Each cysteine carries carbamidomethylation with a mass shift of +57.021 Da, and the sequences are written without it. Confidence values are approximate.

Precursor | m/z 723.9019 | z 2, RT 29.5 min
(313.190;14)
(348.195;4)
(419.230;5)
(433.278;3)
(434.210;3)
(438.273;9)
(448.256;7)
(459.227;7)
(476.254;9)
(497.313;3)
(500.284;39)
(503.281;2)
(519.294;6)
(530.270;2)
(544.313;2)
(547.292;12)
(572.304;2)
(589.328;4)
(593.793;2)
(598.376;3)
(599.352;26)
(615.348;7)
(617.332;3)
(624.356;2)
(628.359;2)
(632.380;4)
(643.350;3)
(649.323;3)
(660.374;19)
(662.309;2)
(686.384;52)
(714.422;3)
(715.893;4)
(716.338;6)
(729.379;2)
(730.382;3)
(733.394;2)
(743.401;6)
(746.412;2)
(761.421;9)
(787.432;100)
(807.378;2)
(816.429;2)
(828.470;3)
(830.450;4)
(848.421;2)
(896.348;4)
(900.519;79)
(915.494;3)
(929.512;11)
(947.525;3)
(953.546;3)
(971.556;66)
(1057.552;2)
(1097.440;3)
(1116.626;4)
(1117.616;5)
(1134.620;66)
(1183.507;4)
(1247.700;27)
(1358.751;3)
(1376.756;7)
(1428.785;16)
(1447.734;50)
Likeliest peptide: AQLYALTSVPVER
P(correct): 99%
Modifications: none; Chemical formula: C65H107N17O20; Calculated mass: 1445.7878 Da; Precursor mass error: +1.0 ppm; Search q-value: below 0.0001; Measured neutral mass: 1445.789 Da; Residues the ladder does not order: A1-Q2, P10-R13
Identified fragments:
- y(4), 500.284
- y(5), 599.352
- y(6), 686.384
- y(7), 787.432
- y(8), 900.519
- y(9), 971.556
- y(10), 1134.620
- y(11), 1247.700
- y(11)²⁺, 624.356
- b(3), 313.190
- b(4), 476.254
- b(5), 547.292
- b(6), 660.374
- b(7), 761.421
- b(9), 947.525
- y(9)-H2O, 953.546
- y(11)-H2O²⁺, 615.348
- y(12)-NH3, 1358.751
- b(4)-NH3, 459.227
- b(5)-NH3, 530.270
- b(6)-NH3, 643.350
- b(8)-H2O, 830.450
- b(9)-H2O, 929.512
- a(4), 448.256
- a(5), 519.294
- a(6), 632.380
- int(LYA), 348.195

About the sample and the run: Sampled organism(s): Phytophthora nicotianae. Recorded for this sample: material: zoospore flagella membrane fraction; time: zoospore stage; medium: V8 liquid medium, then 2% water agar for 7 days, zoospores released in water; extract: membrane-enriched (Mem-PER), SDS-PAGE gel band in-gel tryptic digest. The protease used was trypsin. Spectra were acquired on timsTOF Pro.